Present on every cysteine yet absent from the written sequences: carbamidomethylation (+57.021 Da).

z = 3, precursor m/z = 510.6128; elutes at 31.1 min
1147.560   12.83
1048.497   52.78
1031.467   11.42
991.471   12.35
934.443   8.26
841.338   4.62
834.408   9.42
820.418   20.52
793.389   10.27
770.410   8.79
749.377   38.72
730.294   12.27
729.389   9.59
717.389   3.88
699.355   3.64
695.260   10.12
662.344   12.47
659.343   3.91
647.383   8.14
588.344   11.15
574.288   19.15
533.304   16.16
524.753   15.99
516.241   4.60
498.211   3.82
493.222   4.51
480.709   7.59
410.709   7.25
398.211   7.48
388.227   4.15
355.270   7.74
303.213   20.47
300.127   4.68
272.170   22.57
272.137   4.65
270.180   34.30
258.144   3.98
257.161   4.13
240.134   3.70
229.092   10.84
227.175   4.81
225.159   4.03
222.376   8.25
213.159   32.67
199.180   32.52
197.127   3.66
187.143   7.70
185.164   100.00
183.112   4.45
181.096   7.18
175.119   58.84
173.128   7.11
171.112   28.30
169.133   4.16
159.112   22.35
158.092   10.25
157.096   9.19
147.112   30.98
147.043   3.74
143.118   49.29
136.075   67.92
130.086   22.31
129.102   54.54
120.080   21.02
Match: LVGIVGGNASETEKR (prob. 0.99)
Mods: none
Precursor mass error: -2.8 ppm
Backbone bonds with an ion: 11 of 14
Source protein: A-kinase anchor protein 9 (Akap9, Q70FJ1)
Peak assignments: 129.102 int(VG-CO), 143.118 int(GI-CO), 157.096 int(VG), 158.092 y1-NH3, 171.112 int(GI), 175.119 y1, 185.164 a2, 213.159 b2, 229.092 int(GGN), 240.134 int(EK-H2O), 258.144 int(EK), 270.180 b3, 300.127 int(GGNA), 303.213 y2, 410.709 y7^2, 516.241 y10-NH3^2, 524.753 y10^2, 533.304 y4, 574.288 y11^2, 659.343 y13^2, 662.344 y5, 749.377 y6, 820.418 y7, 991.471 y9, 1031.467 y10-NH3, 1048.497 y10, 1147.560 y11

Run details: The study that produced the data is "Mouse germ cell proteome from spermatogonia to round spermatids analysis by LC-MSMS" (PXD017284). In terms of species, the sample is from Mus musculus. Proteomic profiling of mouse male germ cells isolated at nine sub-stages of spermatogenesis, from spermatogonia through meiosis to round spermatids. Each sample's peptides were split into five high-pH fractions and each fraction was analysed three times. Conditions of this sample: material: male germ cells; fraction: fraction 3. The digesting enzyme was trypsin. Precursors were fragmented using HCD; instrument: Q Exactive HF.